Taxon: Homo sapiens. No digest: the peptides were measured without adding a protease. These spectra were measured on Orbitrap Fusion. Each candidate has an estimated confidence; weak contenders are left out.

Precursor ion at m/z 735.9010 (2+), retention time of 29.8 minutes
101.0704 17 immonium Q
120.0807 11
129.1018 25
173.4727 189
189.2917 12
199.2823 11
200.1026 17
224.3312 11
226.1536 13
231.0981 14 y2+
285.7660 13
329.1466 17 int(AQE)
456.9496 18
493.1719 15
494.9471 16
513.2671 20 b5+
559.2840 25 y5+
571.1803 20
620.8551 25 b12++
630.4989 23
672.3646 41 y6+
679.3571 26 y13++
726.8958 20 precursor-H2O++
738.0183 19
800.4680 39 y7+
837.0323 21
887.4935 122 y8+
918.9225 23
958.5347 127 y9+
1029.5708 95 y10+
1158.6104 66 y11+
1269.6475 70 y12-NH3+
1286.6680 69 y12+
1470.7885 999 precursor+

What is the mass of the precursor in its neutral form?
Neutral mass = 2 × (m/z − 1.00728) = 1469.787 Da.

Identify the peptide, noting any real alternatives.
LAQEAASKLTRAPD
Confidence: 0.99

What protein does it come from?
Tumor necrosis factor receptor superfamily member 8 (TNFRSF8, P28908), residues 200 to 213.

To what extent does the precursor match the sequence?
Calculation gives m/z 735.8992, hence an error of +2.5 ppm.

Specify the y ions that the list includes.
y2, y5, y6, y7, y8, y9, y10, y11, y12 and y13.

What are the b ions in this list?
b5 and b12.